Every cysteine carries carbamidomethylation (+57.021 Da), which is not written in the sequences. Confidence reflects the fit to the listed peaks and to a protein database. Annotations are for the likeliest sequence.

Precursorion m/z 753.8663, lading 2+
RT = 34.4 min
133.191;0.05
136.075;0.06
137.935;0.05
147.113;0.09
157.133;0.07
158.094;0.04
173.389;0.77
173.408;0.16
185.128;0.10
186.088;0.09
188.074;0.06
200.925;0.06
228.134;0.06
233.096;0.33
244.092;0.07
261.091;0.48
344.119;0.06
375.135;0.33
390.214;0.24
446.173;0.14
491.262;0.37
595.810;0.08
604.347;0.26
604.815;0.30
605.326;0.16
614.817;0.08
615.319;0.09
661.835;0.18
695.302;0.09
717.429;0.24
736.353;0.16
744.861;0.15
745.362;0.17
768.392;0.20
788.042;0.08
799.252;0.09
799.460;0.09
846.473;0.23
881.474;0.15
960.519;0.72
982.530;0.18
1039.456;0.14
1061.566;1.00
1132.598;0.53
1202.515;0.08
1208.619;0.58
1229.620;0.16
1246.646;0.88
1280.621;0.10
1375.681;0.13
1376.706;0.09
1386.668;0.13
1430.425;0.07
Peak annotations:
y_1	147.113
internal NA-28	158.094
internal NA	186.088
a_2	233.096
internal EN	244.092
b_2	261.091
b_3	375.135
y_3	390.214
b_4	446.173
y_4	491.262
y_5	604.347
y_11-18^2+	614.817
y_11-17^2+	615.319
y_6	717.429
parent-18^2+	744.861
parent-17^2+	745.362
y_7	846.473
y_8	960.519
y_9	1061.566
y_10	1132.598
y_11-17	1229.620
y_11	1246.646
y_12	1375.681
Proposed sequence: MENATNELLTGWK (very strong, 99%)
Modifications: none | Chemical formula: C65H103N17O22S | Calculated mass: 1505.7184 Da | Error: -0.3 ppm | Matched intensity: 61% | Bond coverage: 11 of 12 | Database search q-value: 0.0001 | Species: Ferrimicrobium acidiphilum | Order not shown by the fragments: G11-W12

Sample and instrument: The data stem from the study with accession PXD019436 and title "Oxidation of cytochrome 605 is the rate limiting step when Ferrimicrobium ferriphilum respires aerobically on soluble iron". Biological source: Ferrimicrobium acidiphilum DSM 19497. Experimental condition: run type: fraction series; strain: DSM 19497; material: cells; fraction: basic reverse phase fraction 10. Enzyme used for proteolysis: trypsin. Fragmentation by HCD; spectra measured on Orbitrap Fusion.